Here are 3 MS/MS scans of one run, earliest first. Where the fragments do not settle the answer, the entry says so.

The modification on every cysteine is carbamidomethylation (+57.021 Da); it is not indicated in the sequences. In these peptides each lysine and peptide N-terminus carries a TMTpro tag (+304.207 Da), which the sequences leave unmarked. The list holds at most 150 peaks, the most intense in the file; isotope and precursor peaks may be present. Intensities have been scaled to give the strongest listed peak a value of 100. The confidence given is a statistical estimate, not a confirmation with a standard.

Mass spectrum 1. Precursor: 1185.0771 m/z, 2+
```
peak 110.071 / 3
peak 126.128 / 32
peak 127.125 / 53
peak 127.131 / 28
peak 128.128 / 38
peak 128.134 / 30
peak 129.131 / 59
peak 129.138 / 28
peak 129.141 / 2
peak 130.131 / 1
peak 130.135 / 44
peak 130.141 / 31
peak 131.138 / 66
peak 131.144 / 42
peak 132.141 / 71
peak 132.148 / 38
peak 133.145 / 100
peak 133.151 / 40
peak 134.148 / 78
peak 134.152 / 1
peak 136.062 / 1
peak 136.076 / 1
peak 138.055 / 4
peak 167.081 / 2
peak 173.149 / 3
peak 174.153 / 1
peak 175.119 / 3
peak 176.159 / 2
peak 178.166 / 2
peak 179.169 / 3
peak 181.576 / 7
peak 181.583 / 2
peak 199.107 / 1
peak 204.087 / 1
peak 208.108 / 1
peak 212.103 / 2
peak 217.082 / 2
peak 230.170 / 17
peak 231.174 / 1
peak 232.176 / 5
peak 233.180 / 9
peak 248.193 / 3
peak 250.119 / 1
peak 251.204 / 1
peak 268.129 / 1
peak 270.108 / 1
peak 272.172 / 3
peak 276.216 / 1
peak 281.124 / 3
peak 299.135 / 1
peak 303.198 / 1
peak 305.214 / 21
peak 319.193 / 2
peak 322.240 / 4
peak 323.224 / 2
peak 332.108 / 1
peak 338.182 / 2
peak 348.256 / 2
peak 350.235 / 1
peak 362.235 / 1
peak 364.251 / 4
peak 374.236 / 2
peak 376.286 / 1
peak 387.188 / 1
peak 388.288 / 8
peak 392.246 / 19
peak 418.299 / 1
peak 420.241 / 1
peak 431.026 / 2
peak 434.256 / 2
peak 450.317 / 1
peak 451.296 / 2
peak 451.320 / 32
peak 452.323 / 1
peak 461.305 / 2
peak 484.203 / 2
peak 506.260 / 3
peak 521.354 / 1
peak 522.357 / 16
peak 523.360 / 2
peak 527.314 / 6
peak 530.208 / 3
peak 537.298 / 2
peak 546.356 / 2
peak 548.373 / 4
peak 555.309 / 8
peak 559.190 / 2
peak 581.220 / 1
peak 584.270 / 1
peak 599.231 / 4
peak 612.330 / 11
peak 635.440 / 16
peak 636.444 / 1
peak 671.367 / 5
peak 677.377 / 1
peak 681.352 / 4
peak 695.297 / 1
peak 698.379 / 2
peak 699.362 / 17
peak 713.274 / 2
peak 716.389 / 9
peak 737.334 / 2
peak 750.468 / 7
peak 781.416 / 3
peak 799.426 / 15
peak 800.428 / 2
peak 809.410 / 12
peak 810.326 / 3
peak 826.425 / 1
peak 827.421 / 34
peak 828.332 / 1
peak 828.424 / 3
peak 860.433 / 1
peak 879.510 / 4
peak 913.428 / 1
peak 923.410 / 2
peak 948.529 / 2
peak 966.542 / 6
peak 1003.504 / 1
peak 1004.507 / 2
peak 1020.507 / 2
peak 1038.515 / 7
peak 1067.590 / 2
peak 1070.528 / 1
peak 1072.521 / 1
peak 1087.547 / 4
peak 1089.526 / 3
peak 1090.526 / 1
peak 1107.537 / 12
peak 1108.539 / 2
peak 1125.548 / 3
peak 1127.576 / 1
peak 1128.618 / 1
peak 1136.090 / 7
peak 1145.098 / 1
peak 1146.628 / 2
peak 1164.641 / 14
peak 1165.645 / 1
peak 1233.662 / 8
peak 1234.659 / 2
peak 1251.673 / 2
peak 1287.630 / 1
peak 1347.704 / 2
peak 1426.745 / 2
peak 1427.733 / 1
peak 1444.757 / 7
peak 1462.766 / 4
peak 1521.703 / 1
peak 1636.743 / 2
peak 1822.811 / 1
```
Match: SYGSQPNS[Phospho]PTSEDLAK
P(correct): 99%
Next best: n/a
Chemical formula: C86[13C]14H160N21[15N]4O38P
Calculated mass: 2368.1445 Da
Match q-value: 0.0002
Annotation: 451.320 y1, 522.357 y2, 635.440 y3, 750.468 y4, 879.510 y5, 966.542 y6, 1067.590 y7, 1164.641 y8, 392.246 b1, 555.309 b2, 612.330 b3, 699.362 b4, 827.421 b5, 1038.515 b7, 948.529 y6-H2O, 1146.628 y8-H2O, 1233.662 y9-H3PO4, 1347.704 y10-H3PO4, 1444.757 y11-H3PO4, 537.298 b2-H2O, 681.352 b4-H2O, 809.410 b5-H2O, 1020.507 b7-H2O, 1107.537 b8-H3PO4, 1521.703 b12-H3PO4, 1636.743 b13-H3PO4, 364.251 a1, 527.314 a2, 671.367 a4, 799.426 a5, 1136.090 p-H3PO4²⁺, 199.107 internal PT, 212.103 internal PN, 217.082 internal SE, 332.108 internal SED, 530.208 internal PTSED, 136.076 imm. Y, 305.214 cleaved tag, 126.128 reporter ion, 127.125 reporter ion, 127.131 reporter ion, 128.128 reporter ion, 128.134 reporter ion, 129.131 reporter ion, 129.138 reporter ion, 129.141 reporter ion, 130.131 reporter ion, 130.135 reporter ion, 130.141 reporter ion, 131.138 reporter ion, 131.144 reporter ion, 132.141 reporter ion, 132.148 reporter ion, 133.145 reporter ion, 133.151 reporter ion, 134.148 reporter ion, 134.152 reporter ion, 452.323 y1+i, 523.360 y2+i, 636.444 y3+i, 800.428 a5+i, 828.424 b5+i, 1108.539 b8-H3PO4+i, 1165.645 y8+i, 1234.659 y9-H3PO4+i

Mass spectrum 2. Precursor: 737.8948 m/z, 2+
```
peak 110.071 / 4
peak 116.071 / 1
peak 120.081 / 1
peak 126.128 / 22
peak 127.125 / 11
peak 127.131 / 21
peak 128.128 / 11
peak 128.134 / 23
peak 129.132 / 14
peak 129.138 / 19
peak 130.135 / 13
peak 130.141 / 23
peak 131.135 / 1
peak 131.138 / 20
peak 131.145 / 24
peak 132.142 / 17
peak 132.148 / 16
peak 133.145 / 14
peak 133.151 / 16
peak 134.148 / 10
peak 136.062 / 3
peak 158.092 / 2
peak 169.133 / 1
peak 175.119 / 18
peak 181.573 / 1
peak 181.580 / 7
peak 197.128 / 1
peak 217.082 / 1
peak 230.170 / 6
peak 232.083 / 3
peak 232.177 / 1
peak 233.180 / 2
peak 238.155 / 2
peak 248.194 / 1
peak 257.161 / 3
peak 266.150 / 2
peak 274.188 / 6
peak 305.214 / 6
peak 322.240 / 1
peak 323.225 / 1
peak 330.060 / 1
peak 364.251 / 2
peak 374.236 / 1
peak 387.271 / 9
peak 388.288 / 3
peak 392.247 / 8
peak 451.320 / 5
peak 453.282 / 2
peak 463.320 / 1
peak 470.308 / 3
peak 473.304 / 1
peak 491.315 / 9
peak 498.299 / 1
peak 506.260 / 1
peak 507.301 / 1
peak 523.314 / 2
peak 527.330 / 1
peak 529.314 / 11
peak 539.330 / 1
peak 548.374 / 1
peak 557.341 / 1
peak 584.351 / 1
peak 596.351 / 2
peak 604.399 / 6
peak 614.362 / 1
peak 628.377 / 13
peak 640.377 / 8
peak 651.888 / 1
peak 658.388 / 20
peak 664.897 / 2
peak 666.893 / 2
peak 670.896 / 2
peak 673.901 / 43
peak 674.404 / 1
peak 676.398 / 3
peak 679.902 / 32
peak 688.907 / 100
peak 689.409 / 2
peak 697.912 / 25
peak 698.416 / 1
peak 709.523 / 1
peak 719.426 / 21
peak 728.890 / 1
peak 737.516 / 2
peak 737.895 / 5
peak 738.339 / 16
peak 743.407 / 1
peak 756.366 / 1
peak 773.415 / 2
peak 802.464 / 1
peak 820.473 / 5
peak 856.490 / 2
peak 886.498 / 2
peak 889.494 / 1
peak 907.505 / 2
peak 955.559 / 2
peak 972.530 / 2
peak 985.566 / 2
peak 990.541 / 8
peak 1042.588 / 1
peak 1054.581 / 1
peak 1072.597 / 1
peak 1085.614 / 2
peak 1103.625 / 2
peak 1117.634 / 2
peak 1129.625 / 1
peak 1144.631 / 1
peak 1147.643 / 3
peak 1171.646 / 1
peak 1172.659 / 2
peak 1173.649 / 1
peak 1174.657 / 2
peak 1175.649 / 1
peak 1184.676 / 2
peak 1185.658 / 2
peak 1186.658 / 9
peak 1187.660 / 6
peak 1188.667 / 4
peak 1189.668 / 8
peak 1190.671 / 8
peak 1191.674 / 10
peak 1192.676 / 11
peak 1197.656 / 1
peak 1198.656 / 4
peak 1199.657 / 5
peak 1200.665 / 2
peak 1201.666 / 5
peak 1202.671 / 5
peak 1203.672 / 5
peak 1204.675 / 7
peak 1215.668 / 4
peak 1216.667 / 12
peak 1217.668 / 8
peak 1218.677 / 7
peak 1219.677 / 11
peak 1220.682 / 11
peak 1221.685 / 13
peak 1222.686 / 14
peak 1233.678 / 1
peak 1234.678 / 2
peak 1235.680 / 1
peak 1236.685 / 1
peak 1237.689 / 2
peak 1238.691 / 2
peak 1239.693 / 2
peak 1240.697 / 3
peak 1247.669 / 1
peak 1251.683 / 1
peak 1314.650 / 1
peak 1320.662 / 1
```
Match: SVIDTST[Phospho]IVR
P(correct): 95%
Next best: SVIDTS[Phospho]TIVR [5%]
The peaks do not settle the modification site.
Chemical formula: C54[13C]7H109N14[15N]2O23P
Calculated mass: 1473.7765 Da
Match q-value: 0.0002
Annotation, taking the likeliest candidate: 175.119 y1, 274.188 y2, 387.271 y3, 756.366 y6, 392.247 b1, 491.315 b2, 604.399 b3, 719.426 b4, 820.473 b5, 907.505 b6, 158.092 y1-NH3, 257.161 y2-NH3, 470.308 y4-H3PO4, 557.341 y5-H3PO4, 658.388 y6-H3PO4, 773.415 y7-H3PO4, 886.498 y8-H3PO4, 985.566 y9-H3PO4, 473.304 b2-H2O, 802.464 b5-H2O, 889.494 b6-H2O, 990.541 b7-H3PO4, 1103.625 b8-H3PO4, 364.251 a1, 463.320 a2, 688.907 p-H3PO4²⁺, 728.890 p-H2O²⁺, 737.895 p²⁺, 305.214 cleaved tag, 126.128 reporter ion, 127.125 reporter ion, 127.131 reporter ion, 128.128 reporter ion, 128.134 reporter ion, 129.132 reporter ion, 129.138 reporter ion, 130.135 reporter ion, 130.141 reporter ion, 131.135 reporter ion, 131.138 reporter ion, 131.145 reporter ion, 132.142 reporter ion, 132.148 reporter ion, 133.145 reporter ion, 133.151 reporter ion, 134.148 reporter ion, 689.409 p-H3PO4²⁺+i

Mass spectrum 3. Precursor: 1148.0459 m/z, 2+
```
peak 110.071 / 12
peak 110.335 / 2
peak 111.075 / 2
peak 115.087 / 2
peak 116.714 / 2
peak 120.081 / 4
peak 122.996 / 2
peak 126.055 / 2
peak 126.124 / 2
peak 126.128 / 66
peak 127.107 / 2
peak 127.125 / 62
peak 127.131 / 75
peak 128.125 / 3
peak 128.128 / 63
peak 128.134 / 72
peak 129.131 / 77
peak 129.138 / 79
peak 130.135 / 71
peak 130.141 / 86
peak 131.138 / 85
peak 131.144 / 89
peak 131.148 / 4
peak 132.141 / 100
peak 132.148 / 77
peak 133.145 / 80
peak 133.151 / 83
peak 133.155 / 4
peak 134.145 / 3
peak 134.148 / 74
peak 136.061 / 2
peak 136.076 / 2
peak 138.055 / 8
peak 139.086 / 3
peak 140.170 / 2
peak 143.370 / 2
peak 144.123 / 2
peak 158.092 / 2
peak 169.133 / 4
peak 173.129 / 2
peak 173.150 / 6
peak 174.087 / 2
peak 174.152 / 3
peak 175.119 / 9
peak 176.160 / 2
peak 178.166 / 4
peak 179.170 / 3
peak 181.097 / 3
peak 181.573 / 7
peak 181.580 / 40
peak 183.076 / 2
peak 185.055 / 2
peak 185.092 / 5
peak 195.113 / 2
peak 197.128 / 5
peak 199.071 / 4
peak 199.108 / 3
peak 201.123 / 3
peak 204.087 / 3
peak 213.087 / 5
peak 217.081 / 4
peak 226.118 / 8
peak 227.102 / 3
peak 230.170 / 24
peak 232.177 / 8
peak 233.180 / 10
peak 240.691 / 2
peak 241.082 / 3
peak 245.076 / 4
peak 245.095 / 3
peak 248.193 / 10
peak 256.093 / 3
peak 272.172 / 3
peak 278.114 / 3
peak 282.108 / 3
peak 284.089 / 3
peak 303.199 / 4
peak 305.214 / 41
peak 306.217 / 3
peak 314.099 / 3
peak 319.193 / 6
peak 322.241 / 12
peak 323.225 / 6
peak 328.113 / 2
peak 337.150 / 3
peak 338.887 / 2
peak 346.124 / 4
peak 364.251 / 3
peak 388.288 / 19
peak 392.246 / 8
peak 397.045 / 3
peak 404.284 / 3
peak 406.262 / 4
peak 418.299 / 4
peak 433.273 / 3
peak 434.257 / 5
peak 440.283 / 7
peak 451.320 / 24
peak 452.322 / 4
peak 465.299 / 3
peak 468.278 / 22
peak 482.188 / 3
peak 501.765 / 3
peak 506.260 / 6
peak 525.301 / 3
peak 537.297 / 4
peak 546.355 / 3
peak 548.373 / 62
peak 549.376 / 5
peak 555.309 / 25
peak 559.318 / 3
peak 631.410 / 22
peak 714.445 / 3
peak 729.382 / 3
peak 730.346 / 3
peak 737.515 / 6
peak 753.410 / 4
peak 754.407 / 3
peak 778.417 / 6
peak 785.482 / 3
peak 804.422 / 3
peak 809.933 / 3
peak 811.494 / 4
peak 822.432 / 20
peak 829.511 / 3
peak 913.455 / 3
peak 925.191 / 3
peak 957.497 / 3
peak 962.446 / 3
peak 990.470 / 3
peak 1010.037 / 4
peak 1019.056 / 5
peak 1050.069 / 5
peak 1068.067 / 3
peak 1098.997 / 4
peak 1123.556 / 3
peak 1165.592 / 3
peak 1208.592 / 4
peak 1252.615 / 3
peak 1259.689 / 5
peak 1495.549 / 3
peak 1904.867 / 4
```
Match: YSPTS[Phospho]PTYSPTT[Phospho]PK
P(correct): 60%
Next best: YSPTSPTYS[Phospho]PTT[Phospho]PK [35%]
The peaks do not settle the modification site.
Annotation, taking the likeliest candidate: 451.320 y1, 548.373 y2, 729.382 y3, 468.278 b1, 555.309 b2, 753.410 b4, 631.410 y3-H3PO4, 829.511 y5-H3PO4, 537.297 b2-H2O, 822.432 b5-H3PO4, 440.283 a1, 136.076 imm. Y, 305.214 cleaved tag, 126.124 reporter ion, 126.128 reporter ion, 127.125 reporter ion, 127.131 reporter ion, 128.125 reporter ion, 128.128 reporter ion, 128.134 reporter ion, 129.131 reporter ion, 129.138 reporter ion, 130.135 reporter ion, 130.141 reporter ion, 131.138 reporter ion, 131.144 reporter ion, 131.148 reporter ion, 132.141 reporter ion, 132.148 reporter ion, 133.145 reporter ion, 133.151 reporter ion, 133.155 reporter ion, 134.145 reporter ion, 134.148 reporter ion, 306.217 cleaved tag+i, 452.322 y1+i, 549.376 y2+i, 754.407 b4+i

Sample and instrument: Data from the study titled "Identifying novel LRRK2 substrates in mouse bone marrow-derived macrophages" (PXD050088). The sample is from Mus musculus. Sample details: material: bone marrow-derived macrophages. The digestion used trypsin. Spectra were acquired by HCD fragmentation; the instrument was Orbitrap Eclipse.